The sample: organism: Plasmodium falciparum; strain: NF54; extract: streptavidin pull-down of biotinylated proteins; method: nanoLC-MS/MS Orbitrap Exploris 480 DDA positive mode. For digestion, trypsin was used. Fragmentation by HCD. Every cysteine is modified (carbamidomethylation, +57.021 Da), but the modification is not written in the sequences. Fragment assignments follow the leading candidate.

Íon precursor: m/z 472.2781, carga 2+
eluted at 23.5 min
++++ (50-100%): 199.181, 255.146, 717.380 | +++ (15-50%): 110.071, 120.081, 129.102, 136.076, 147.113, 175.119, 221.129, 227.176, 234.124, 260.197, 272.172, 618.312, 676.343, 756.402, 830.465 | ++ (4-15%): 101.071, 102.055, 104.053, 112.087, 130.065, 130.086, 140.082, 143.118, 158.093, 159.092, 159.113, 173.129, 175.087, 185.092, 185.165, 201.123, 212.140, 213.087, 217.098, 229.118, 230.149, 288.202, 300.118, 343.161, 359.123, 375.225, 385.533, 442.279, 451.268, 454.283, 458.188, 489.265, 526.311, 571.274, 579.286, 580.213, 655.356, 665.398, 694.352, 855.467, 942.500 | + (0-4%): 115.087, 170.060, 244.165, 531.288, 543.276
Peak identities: 147.113 (y1 +K), 260.197 (y2 +L), 375.225 (y3 +D), 489.265 (y4 +N), 618.312 (y5 +E), 717.380 (y6 +V), 830.465 (y7 +L), 227.176 (b2 +IL), 129.102 (y1-H2O), 130.086 (y1-NH3), 199.181 (a2), 343.161 (int VEN), 359.123 (int END), 458.188 (int VEND), 102.055 (imm. E)
Peptide: ILVENDLK
Confidence: 0.99
Elemental formula: C42H74N10O14
Calculated mass: 942.5386 Da
Error: +3.2 ppm
Intensity explained: 33%
Bond coverage: 7 of 7
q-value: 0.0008
Neutral mass: 942.542 Da
Stretches of unproven order: none
Looks chimeric with: NFPDSVTETHLR, 3+, precursor 472.57. Ions: 175.119 (y1), 288.202 (y2), 526.311 (y4), 655.356 (y5), 756.402 (y6), 855.467 (y7), 942.500 (y8)